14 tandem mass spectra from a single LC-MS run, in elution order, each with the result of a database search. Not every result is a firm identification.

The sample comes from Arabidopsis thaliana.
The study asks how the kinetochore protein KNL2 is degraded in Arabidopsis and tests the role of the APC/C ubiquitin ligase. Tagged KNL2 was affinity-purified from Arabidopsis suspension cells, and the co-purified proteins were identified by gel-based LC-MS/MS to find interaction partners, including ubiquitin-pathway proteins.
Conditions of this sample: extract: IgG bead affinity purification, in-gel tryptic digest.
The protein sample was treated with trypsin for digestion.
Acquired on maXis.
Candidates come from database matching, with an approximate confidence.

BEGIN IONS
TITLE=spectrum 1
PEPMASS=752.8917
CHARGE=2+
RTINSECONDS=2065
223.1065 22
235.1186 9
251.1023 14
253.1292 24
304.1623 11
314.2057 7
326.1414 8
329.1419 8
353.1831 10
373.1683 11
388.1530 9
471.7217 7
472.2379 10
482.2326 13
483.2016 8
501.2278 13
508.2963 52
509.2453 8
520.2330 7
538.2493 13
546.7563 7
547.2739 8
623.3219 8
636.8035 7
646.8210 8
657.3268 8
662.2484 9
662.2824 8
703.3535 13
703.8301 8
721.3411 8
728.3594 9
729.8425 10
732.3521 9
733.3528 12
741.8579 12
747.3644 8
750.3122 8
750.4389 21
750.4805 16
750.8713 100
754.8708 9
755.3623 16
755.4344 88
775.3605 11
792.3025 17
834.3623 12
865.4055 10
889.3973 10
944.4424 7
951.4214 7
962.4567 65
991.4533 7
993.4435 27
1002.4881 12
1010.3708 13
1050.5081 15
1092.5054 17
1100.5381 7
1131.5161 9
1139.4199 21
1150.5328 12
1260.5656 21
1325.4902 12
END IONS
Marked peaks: 1092.51 -> y_9 | 546.76 -> y_9^2 | 703.35 -> y_12^2 | 314.21 -> b_3
Likeliest peptide: VLTVSHGYSWEVK
Estimated confidence: 55%

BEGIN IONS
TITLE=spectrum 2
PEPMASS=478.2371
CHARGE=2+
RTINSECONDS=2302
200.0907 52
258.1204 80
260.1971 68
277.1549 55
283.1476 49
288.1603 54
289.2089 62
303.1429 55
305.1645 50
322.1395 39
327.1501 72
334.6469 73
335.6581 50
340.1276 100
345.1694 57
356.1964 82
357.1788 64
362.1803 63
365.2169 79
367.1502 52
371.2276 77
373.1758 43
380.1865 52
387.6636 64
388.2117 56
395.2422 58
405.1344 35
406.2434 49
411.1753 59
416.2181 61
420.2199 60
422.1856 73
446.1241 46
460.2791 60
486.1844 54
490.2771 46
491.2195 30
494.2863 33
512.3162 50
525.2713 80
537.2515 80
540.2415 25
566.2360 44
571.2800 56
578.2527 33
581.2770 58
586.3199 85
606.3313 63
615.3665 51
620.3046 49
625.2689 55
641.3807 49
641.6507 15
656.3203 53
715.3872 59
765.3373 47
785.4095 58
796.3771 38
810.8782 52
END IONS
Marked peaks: 422.19 -> y_3 | 566.24 -> y_5 | 277.15 -> b_2
Likeliest peptide: LYLSGC[+57.0215]SR
Estimated confidence: 35%

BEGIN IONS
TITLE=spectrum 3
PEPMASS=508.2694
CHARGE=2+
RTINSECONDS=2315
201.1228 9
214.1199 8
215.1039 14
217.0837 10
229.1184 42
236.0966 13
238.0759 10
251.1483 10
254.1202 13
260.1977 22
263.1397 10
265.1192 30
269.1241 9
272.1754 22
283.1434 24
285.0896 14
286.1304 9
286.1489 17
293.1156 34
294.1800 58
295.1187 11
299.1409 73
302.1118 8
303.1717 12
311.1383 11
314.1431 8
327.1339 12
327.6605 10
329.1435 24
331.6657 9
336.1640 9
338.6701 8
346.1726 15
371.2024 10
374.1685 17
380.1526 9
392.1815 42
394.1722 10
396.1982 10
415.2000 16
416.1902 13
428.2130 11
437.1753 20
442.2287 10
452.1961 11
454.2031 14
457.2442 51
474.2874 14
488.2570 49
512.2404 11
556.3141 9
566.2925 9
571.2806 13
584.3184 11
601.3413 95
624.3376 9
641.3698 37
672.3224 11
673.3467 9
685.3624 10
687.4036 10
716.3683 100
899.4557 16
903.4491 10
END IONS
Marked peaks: 488.26 -> y_4 | 601.34 -> y_5 | 716.37 -> y_6 | 415.20 -> b_3 | 286.15 -> y_2-NH3 | 584.32 -> y_5-NH3 | 272.18 -> a_2 | 314.14 -> internal-GQQ
Likeliest peptide: LWDLGQQR
Estimated confidence: 80%

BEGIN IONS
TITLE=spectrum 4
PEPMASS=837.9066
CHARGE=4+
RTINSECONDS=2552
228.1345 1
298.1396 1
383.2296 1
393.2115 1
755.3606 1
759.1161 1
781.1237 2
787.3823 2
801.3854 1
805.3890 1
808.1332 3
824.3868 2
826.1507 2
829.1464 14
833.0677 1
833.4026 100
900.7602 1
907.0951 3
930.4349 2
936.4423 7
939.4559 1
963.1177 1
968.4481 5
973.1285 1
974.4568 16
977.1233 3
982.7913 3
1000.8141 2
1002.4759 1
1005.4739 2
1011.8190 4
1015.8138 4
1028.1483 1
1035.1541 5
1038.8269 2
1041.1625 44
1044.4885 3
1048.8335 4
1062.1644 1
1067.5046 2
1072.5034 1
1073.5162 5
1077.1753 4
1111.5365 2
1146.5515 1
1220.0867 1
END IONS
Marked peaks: none
Likeliest peptide: no peptide assigned

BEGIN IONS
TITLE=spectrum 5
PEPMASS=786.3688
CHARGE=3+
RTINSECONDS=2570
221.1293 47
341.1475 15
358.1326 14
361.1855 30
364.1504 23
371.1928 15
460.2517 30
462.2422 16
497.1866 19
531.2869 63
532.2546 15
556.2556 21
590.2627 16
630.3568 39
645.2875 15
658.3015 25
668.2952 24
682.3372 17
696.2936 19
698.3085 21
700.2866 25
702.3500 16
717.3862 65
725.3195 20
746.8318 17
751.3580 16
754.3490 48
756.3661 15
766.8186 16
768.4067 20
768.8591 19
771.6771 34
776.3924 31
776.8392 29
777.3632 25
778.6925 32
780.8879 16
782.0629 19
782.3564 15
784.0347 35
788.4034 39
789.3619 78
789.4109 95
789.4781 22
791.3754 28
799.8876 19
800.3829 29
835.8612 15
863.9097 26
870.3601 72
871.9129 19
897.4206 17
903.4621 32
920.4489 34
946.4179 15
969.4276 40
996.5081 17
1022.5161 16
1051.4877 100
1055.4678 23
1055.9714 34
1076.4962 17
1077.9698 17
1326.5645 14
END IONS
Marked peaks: none
Likeliest peptide: unidentified

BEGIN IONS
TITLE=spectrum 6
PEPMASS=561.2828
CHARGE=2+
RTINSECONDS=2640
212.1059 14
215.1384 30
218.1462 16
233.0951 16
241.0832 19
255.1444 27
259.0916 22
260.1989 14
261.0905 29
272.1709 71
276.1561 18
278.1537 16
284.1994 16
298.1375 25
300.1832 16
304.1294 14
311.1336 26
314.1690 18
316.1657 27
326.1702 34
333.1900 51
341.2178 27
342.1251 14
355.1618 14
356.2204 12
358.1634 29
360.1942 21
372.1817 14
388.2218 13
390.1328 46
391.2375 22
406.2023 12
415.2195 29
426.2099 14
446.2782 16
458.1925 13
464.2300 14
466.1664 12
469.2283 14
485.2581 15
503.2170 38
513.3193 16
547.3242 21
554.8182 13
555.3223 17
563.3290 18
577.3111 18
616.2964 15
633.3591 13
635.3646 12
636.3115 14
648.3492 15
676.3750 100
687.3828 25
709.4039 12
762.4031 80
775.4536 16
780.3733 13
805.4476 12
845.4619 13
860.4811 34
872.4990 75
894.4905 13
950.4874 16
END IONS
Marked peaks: 278.15 -> y_2 | 391.24 -> y_3 | 633.36 -> y_5 | 762.40 -> y_6
Likeliest peptide: EVMEEIIMK
Estimated confidence: 55%

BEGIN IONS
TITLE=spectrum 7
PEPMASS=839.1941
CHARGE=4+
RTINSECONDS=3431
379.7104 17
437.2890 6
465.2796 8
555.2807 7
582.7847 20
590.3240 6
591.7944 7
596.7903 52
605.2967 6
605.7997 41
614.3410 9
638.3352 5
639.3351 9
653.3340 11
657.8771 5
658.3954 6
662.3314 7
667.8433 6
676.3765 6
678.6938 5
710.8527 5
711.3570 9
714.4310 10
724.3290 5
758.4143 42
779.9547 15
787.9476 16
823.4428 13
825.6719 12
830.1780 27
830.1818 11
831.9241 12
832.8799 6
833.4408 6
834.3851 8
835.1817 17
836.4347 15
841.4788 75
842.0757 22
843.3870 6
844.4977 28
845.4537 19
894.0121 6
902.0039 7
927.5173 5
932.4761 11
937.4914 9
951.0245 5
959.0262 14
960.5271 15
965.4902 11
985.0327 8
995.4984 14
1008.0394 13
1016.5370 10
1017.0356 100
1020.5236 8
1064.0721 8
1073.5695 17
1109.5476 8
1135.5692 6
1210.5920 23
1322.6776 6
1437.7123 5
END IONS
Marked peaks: none
Likeliest peptide: no confident match

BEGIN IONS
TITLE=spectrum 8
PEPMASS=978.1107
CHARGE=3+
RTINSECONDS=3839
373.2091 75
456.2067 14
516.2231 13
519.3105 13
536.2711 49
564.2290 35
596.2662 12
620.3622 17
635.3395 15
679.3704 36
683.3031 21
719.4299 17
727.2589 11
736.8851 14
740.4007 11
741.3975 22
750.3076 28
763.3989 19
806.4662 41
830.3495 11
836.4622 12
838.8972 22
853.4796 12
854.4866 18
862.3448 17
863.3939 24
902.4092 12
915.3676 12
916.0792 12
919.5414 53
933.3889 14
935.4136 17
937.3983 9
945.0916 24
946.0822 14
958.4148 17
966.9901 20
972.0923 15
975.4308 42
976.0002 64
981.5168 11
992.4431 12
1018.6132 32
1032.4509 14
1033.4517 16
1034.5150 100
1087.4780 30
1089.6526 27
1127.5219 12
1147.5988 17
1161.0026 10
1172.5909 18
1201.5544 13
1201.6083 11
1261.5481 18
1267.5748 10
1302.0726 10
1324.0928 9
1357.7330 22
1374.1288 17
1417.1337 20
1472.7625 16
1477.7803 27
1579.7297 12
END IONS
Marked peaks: none
Likeliest peptide: no confident match

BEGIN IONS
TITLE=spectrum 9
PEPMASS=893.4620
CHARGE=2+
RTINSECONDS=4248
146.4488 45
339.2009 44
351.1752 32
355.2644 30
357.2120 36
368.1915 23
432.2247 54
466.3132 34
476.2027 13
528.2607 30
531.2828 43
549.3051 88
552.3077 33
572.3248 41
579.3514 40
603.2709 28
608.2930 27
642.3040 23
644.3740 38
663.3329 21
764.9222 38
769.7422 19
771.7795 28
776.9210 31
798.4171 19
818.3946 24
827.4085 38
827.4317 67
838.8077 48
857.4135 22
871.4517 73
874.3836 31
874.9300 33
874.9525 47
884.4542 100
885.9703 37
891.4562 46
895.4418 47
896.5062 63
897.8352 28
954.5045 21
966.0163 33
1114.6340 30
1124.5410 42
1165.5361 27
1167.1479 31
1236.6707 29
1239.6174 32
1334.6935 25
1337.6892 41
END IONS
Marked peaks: none
Likeliest peptide: no peptide assigned

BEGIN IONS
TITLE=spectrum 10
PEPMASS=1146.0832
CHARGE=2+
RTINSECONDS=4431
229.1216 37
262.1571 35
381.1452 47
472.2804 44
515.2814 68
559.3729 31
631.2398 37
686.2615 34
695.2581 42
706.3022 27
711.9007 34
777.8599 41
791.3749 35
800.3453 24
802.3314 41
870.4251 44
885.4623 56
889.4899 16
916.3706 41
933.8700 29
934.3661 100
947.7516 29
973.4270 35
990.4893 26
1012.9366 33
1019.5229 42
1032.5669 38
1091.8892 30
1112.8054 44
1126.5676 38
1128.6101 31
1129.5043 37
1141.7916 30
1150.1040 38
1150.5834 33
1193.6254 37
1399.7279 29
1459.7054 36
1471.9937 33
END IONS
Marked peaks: none
Likeliest peptide: unidentified

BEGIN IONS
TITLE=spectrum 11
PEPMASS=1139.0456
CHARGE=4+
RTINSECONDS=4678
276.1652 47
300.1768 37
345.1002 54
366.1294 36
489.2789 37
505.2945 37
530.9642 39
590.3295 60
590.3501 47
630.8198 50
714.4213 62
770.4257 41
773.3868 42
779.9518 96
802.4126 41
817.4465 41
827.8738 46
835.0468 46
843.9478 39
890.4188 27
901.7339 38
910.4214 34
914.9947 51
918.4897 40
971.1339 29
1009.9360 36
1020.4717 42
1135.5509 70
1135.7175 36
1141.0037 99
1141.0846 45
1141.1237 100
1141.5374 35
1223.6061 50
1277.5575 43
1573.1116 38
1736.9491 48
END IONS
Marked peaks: none
Likeliest peptide: not identified

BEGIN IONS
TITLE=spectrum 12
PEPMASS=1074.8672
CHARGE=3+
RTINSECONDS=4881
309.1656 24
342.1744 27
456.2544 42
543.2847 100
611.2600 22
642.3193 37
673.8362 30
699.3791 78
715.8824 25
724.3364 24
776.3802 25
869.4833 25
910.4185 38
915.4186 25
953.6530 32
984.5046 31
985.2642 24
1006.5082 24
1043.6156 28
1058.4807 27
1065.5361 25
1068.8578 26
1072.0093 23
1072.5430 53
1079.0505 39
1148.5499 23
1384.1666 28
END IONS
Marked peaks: 456.25 -> y_4 | 699.38 -> y_7 | 869.48 -> y_9 | 984.50 -> y_10 | 543.28 -> b_5 | 1384.17 -> b_25^2 | 342.17 -> y_3-NH3 | 776.38 -> b_7-NH3 | 1068.86 -> precursor-H2O^3
Likeliest peptide: SLLNDLHILDLDTMTWDEIDAVGVSPSPR
Estimated confidence: 60%

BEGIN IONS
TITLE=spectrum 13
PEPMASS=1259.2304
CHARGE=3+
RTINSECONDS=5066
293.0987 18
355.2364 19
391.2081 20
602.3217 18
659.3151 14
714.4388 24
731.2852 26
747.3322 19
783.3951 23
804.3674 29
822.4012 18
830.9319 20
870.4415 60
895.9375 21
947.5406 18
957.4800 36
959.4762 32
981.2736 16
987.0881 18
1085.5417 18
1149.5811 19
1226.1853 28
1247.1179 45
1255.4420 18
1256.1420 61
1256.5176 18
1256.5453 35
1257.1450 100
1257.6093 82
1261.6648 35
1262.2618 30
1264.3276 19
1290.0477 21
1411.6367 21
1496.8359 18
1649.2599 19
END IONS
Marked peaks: 602.32 -> y_6 | 870.44 -> y_10 | 957.48 -> y_11 | 1085.54 -> y_12 | 804.37 -> b_7
Likeliest peptide: DFIGWANPEAADDSMWEDADDILLQSPGGGSATPAR
Estimated confidence: 60%

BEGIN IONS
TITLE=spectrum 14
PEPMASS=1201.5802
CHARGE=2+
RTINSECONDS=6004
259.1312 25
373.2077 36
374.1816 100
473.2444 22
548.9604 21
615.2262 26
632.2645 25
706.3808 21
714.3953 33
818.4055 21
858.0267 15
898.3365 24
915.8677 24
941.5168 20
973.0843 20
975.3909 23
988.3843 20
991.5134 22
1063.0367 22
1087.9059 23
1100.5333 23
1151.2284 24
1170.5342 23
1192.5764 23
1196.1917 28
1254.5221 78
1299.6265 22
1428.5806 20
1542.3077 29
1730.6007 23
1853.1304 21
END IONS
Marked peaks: none
Likeliest peptide: no reliable match